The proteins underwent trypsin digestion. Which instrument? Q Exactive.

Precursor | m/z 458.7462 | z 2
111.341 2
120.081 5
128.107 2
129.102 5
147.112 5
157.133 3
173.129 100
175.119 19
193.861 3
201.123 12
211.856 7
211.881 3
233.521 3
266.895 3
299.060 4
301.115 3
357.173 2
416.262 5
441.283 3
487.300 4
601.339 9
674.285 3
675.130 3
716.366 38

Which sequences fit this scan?
  SIDNALQR, firm, 99%

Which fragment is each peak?
a2 (173.129), y1 (175.119), b2 (201.123), int DNA (301.115), y3 (416.262), y4 (487.300), y5 (601.339), y6 (716.366)

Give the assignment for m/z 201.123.
m/z 201.123 corresponds to b2, i.e. the first 2 residues (SI), charge 1+.